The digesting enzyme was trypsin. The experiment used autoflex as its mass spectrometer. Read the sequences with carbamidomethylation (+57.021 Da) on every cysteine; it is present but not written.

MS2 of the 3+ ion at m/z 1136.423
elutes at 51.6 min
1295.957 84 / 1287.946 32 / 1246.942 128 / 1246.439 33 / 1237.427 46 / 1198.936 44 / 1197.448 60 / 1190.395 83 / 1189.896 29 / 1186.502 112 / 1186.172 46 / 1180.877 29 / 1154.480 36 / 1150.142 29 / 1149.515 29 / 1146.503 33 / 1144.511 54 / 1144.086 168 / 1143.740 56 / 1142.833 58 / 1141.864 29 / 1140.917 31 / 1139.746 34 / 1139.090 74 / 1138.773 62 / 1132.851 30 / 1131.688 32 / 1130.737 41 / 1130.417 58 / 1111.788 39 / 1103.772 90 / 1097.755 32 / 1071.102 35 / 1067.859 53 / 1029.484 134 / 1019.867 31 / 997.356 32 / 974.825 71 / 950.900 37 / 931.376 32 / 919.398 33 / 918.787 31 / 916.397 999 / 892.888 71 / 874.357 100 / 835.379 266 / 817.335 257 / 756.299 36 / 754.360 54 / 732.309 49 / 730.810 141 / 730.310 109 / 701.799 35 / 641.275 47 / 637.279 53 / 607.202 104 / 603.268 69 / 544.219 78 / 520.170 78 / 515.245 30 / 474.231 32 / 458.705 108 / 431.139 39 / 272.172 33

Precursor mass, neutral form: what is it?
Subtract 1.00728 from the m/z and multiply the result by 3: 3406.247 Da.

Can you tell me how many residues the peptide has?
31 residues in total.

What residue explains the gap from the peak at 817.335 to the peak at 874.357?
Taking the difference yields 57.022, in agreement with glycine (G), residue mass 57.021.

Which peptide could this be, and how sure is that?
  M(ox)QEDSPLGGGS(ph)S(ph)GEDDPLGEEDLPSEEDSPR	firm

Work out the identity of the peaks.
ion	m/z
y8	916.397
y15++	835.379
b7	817.335
y13++ isotope	730.810
y9	1029.484
y13++	730.310
y8++	458.705
b5	607.202
b8	874.357
parent-H3PO4+++	1103.772
y24++	1295.957
b4	520.170
y16++	892.888
y5	603.268
parent-H2O+++	1130.417
y10	1144.511
y11++	637.279
y6	732.309
internal PLGEED	641.275
parent-NH3+++	1130.737
internal GEED	431.139
y12++	701.799
y2	272.172
b9	931.376
y4	474.231
y9++	515.245

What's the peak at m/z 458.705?
The identity of the m/z 458.705 peak is y8++: the last 8 residues (PSEEDSPR), charge 2+.

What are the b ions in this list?
b4, b5, b7, b8 and b9.

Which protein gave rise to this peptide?
Carbonic anhydrase 9 (CA9, Q16790), residues 43 to 73.

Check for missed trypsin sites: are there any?
None were missed.